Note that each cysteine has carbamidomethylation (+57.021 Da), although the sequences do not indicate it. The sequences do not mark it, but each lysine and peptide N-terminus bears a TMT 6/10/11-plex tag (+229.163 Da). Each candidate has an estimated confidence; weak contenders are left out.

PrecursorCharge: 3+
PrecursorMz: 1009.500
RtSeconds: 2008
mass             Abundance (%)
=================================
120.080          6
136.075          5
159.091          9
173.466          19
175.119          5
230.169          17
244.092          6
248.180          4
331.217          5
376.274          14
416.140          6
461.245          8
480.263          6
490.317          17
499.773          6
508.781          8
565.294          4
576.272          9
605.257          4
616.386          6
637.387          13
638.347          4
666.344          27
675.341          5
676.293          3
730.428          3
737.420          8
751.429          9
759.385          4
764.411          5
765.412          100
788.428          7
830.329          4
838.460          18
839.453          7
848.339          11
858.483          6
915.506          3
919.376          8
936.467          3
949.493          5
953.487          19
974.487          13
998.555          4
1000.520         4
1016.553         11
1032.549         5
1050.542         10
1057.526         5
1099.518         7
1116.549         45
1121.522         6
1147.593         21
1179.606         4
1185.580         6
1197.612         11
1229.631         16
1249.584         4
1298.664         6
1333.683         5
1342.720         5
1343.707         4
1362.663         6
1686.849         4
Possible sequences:
1. TTIAGGQGTM[Oxidation]WTTLLQM[Oxidation]GELVDTANR | 80%
2. TTIAGGQGTMW[Oxidation]TTLLQM[Oxidation]GELVDTANR | 10%
Source protein: DUF2433 domain-containing protein (CTHT_0043510, G0S8V0); Location: 312-337
Ion assignments under the best match: [(159.091, "W immonium"), (175.119, "y1"), (230.169, "intact tag"), (331.217, "b1"), (461.245, "y4"), (576.272, "y5"), (616.386, "b4"), (675.341, "y6"), (730.428, "b6"), (788.428, "y7"), (858.483, "b7"), (915.506, "b8"), (974.487, "y9"), (1016.553, "b9"), (1057.526, "y10-64"), (1121.522, "y10"), (1185.580, "y11-64"), (1249.584, "y11"), (1298.664, "y12-64"), (1362.663, "y12")]

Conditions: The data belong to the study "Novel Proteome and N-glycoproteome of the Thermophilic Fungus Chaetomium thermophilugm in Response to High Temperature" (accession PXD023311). Sample from Thermochaetoides thermophila. Experimental condition: strain: CGMCC 3.17990; material: mycelium; medium: CCM medium; time: 3 days growth; temperature: 30, 50 and 55 °C mixed in one TMT set; fraction: 13. enzyme=trypsin. Data were collected with HCD fragmentation on Q Exactive Plus.